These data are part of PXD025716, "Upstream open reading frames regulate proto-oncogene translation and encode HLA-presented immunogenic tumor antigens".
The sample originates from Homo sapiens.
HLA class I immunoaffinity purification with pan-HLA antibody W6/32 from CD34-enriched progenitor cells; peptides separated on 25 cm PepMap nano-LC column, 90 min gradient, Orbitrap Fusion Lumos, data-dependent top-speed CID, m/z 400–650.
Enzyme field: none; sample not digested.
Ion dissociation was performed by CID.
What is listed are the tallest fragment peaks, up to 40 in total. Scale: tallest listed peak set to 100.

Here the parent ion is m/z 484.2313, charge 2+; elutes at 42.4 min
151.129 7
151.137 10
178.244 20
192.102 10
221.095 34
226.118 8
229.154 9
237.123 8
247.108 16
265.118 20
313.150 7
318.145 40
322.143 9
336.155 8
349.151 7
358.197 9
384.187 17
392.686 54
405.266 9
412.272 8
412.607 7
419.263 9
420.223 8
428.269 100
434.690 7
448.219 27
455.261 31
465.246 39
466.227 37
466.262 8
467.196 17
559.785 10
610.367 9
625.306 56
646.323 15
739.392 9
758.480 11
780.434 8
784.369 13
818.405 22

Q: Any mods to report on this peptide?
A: No reportable modification.

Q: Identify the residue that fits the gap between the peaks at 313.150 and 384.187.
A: The distance between the peaks is 71.037, which fits the residue mass of alanine (A), 71.037.

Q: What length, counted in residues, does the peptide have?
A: The peptide has 9 residues.

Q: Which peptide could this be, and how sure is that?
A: SPQAVYTAM
ID confidence: near certain

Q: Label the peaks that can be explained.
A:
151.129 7 unknown
151.137 10 unknown
178.244 20 unknown
192.102 10 unknown
221.095 34 y2
226.118 8 unknown
229.154 9 unknown
237.123 8 unknown
247.108 16 unknown
265.118 20 unknown
313.150 7 b3
318.145 40 int YTA-H2O
322.143 9 y3
336.155 8 int YTA
349.151 7 unknown
358.197 9 unknown
384.187 17 b4
392.686 54 unknown
405.266 9 unknown
412.272 8 unknown
412.607 7 unknown
419.263 9 unknown
420.223 8 unknown
428.269 100 unknown
434.690 7 unknown
448.219 27 unknown
455.261 31 unknown
465.246 39 b5-H2O
466.227 37 b5-NH3
466.262 8 unknown
467.196 17 y4-H2O
559.785 10 unknown
610.367 9 unknown
625.306 56 unknown
646.323 15 b6
739.392 9 unknown
758.480 11 unknown
780.434 8 unknown
784.369 13 unknown
818.405 22 b8

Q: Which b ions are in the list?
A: b3, b4, b6 and b8.

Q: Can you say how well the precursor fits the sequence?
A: The m/z should be 484.2313 in theory, so the error is 0.0 ppm.

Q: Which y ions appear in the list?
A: y2 and y3.